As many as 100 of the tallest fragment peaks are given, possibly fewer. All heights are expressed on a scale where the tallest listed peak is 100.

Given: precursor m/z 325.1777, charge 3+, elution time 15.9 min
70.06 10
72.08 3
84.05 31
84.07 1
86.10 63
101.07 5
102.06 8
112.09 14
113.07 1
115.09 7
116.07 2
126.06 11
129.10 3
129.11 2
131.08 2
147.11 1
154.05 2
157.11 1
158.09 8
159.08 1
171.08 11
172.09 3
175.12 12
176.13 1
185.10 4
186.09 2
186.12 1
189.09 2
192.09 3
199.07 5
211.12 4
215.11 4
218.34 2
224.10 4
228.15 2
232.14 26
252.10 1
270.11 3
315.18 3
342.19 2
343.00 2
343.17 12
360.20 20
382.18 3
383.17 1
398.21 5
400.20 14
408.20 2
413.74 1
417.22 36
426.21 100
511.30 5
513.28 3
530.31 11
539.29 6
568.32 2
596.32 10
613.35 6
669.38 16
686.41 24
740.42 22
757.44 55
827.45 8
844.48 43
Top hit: ESARLGQGR
Est. probability: 0.99
Modified residues: none | Molecular formula: C38H68N16O14 | Calculated monoisotopic mass: 972.5101 Da | Mass error: +1.2 ppm | Intensity explained: 85% | Backbone bonds with an ion: 8 of 8 | Stretches of unproven order: none
Fragment matches: 175.12 [y1+ +R] | 232.14 [y2+ +G] | 360.20 [y3+ +Q] | 417.22 [y4+ +G] | 530.31 [y5+ +L] | 686.41 [y6+ +R] | 757.44 [y7+ +A] | 844.48 [y8+ +S] | 157.11 [y1-H2O+] | 158.09 [y1-NH3+] | 215.11 [y2-NH3+] | 342.19 [y3-H2O+] | 343.17 [y3-NH3+] | 172.09 [y3-NH3++] | 400.20 [y4-NH3+] | 513.28 [y5-NH3+] | 669.38 [y6-NH3+] | 740.42 [y7-NH3+] | 827.45 [y8-NH3+] | 413.74 [y8-H2O++] | 199.07 [b2-H2O+] | 270.11 [b3-H2O+] | 426.21 [b4-H2O+] | 539.29 [b5-H2O+] | 596.32 [b6-H2O+] | 102.06 [a1+] | 189.09 [a2+] | 131.08 [int(SA-CO)] | 159.08 [int(SA)] | 186.09 [int(GQ)] | 228.15 [int(AR)] | 315.18 [int(SAR)] | 84.05 [Imm-E-H2O] | 86.10 [Imm-L/I] | 101.07 [Imm-Q] | 112.09 [Imm-R-NH3] | 129.11 [Imm-R]

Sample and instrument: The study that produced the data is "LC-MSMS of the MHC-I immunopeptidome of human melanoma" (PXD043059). Sampled organism(s): Homo sapiens. No protease was used to prepare these peptides. The instrument was orbitrap.